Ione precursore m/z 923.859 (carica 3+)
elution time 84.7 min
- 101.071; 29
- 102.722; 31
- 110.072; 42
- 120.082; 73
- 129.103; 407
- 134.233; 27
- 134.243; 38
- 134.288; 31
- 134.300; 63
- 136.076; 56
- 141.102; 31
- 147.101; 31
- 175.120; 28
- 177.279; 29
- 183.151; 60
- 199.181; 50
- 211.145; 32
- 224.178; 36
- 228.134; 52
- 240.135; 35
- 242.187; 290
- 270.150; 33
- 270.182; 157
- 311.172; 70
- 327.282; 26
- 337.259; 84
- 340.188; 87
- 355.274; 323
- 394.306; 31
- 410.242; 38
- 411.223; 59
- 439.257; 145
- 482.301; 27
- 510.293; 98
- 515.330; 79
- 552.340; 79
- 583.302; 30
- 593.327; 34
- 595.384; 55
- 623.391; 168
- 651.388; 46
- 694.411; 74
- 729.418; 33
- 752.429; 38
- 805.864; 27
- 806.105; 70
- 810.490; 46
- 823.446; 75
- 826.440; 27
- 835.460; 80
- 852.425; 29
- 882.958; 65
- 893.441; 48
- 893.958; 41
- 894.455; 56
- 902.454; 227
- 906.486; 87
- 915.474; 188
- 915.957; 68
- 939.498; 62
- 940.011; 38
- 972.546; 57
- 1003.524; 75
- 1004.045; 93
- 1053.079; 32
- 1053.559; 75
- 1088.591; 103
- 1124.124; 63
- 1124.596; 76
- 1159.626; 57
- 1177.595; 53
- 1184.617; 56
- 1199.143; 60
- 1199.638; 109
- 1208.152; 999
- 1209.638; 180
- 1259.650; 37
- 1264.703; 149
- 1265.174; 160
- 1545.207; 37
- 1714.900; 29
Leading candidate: LKIPAAAVQIPIGSESSLSGVVDLINR, carrying a sodium ion in place of a proton (+21.982 Da) at an undetermined site (40%); else something else (60%)
Neutral mass: 2768.555 Da
Peak labels:
mz,ion
175.120,y1
515.330,y4
729.418,y6
972.546,y9
882.958,y17^2
939.498,y18^2
1003.524,y19^2
1053.079,y20^2
1088.591,y21^2
1159.626,y23^2
1208.152,y24^2
1264.703,y25^2
242.187,b2
355.274,b3
810.490,y7-H2O
1199.143,y24-H2O^2
1199.638,y24-NH3^2
224.178,b2-H2O
337.259,b3-H2O
327.282,a3
240.135,internal-PAA
311.172,internal-PAAA
410.242,internal-PAAAV
101.071,immonium Q

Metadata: Origin (species): Saccharomyces cerevisiae. Conditions of this sample: material: mitochondria; genotype: fmp40 deletion; method: Orbitrap Exploris 480, DDA positive mode. The protease here was trypsin. MS2 fragmentation method: HCD.